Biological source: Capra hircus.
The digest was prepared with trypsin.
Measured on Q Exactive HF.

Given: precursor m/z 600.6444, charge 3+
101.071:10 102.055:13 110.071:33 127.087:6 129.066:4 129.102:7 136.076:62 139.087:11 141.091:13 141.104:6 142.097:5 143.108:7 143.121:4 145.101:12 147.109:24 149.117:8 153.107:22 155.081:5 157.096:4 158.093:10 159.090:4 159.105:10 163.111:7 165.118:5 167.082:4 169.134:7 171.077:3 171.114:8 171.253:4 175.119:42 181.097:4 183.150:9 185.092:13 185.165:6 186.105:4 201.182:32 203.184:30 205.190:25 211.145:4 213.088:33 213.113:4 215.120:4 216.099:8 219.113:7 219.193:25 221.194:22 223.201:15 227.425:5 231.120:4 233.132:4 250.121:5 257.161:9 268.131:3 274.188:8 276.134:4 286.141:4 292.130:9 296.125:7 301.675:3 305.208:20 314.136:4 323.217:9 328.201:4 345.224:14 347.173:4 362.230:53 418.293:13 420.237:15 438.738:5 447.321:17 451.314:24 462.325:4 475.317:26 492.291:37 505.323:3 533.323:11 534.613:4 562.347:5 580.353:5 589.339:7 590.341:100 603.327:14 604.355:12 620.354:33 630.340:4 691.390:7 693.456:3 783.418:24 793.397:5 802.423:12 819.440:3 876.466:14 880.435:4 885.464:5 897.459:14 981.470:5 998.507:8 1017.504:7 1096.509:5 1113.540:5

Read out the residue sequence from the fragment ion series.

With a charge of 3+, the precursor at m/z 600.6444 amounts to 1798.911 Da as a neutral molecule.

y series | from C-terminus | start H2O + H+ (19.018):
y1 175.119: +156.101 = R
y2 274.188: +99.069 = V
y3 345.224: +71.036 = A
y4 492.291: +147.067 = F
y5 620.354: +128.063 = Q
y6 783.418: +163.064 = Y
y7 897.459: +114.041 = N
y8 998.507: +101.048 = T
y9 1113.540: +115.033 = D
From: last y ion; to: whole peptide (MH+); difference: 686.38 = an unresolved gap

Start at 1.007 (a proton) and follow the b series from the N-terminus:
b1 362.230: +361.223 = G with the terminal +304.21
b2 475.317: +113.087 = L/I
b3 590.341: +115.024 = D
b5 802.423: +212.082 = a gap consistent with D + P
b7 1017.504: +215.081 = a gap consistent with N + T, or Q + S

Between the cleavages of b 590.341 and y 1113.540, by the precursor mass: 97.04 = P

The peptide comes out as (+304.21)-GLDPDTNYQFAVR, calculated mass 1798.916 Da. The mass differences alone cannot distinguish L from I.

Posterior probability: 99%
Peak annotations: 175.119 y1+, 274.188 y2+, 345.224 y3+, 492.291 y4+, 620.354 y5+, 783.418 y6+, 897.459 y7+, 998.507 y8+, 1113.540 y9+, 362.230 b1+, 475.317 b2+, 590.341 b3+, 802.423 b5+, 1017.504 b7+, 158.093 y1-NH3+, 257.161 y2-NH3+, 328.201 y3-NH3+, 603.327 y5-NH3+, 880.435 y7-NH3+, 981.470 y8-NH3+, 1096.509 y9-NH3+, 885.464 b6-H2O+, 447.321 a2+, 562.347 a3+, 171.114 int(AV), 185.092 int(DP-CO), 213.088 int(DP), 216.099 int(TN), 219.113 int(FA), 276.134 int(QF), 292.130 int(YQ), 296.125 int(PDT-H2O), 314.136 int(PDT), 347.173 int(QFA), 101.071 imm Q, 136.076 imm Y